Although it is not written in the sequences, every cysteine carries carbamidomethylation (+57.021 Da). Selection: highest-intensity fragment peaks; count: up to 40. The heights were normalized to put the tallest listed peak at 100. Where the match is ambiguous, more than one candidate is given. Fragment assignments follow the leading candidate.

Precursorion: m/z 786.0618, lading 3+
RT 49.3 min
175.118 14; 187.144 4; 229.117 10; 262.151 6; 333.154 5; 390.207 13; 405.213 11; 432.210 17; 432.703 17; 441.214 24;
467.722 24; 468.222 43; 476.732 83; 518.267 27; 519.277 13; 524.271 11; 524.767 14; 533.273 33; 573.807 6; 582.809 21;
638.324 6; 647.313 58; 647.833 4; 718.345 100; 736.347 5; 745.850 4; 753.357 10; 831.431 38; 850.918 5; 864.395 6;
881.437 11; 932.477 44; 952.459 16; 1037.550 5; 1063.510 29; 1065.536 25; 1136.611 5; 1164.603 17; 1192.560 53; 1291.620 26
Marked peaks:
| m/z | ion |
|---|---|
| 718.345 | y6 |
| 476.732 | b9^2 |
| 647.313 | y5 |
| 1192.560 | y10 |
| 932.477 | y8 |
| 468.222 | b9-17^2 |
| 831.431 | y7 |
| 533.273 | b10^2 |
| 1063.510 | y9 |
| 518.267 | y4 |
| 1291.620 | y11 |
| 1065.536 | b10 |
| 467.722 | b9-18^2 |
| 441.214 | b8^2 |
| 582.809 | b11^2 |
| 432.703 | b8-17^2 |
| 432.210 | b8-18^2 |
| 1164.603 | b11 |
| 952.459 | b9 |
| 524.767 | b10-17^2 |
| 175.118 | y1 |
| 390.207 | y3 |
| 524.271 | b10-18^2 |
| 229.117 | int(VE) |
| 753.357 | b7 |
| 638.324 | b12-18^2 |
| 573.807 | b11-18^2 |
| 864.395 | b8-17 |
| 262.151 | y2 |
| 1037.550 | a10 |
| 333.154 | b6-17^2 |
| 1136.611 | a11 |
Ranked matches:
1) QEGRNPAQALVEMTLAEQQSR, almost certain, 99%
Chemical formula: C96H162N32O35S; Error: +1.5 ppm; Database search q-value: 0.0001; From protein: Serine-threonine phosophatase 2C (PP2C) (TGGT1_231850, A0A125YZ63); Neutral mass: 2355.164 Da

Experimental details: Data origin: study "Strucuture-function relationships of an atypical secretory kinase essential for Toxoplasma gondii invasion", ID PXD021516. The sample was obtained from Toxoplasma gondii GT1. Toxoplasma gondii tachyzoites with the rhoptry kinase RON13 knocked down were compared with parental parasites. RON4 was immunoprecipitated and analysed by mass spectrometry to study the RON complex. The study aims to show how RON13 affects phosphorylation and invasion. For digestion, trypsin was used. The instrument used was Q Exactive Plus.